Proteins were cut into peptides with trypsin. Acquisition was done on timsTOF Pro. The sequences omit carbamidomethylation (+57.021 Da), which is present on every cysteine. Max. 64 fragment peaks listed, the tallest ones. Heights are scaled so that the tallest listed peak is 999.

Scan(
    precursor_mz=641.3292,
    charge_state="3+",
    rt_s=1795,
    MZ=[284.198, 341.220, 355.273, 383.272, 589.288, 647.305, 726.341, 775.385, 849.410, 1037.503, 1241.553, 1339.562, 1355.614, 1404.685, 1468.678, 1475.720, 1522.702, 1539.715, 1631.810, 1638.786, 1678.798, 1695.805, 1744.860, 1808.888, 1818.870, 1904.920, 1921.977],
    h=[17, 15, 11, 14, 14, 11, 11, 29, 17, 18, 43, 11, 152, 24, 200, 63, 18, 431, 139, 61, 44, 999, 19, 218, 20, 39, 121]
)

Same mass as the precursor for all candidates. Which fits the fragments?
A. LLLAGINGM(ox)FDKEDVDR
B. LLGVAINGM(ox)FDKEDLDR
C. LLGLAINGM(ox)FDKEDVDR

B

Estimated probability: 0.99
Interpreted peaks:
284.198: b3
341.220: internal-LGVA
355.273: a4
383.272: b4
647.305: y5
1037.503: y8
1241.553: y10
1404.685: y12-CH4SO
1468.678: y12
1475.720: y13-CH4SO
1522.702: y13-NH3
1539.715: y13
1631.810: y15-CH4SO
1638.786: y14
1678.798: y15-NH3
1695.805: y15
1808.888: y16
1921.977: prec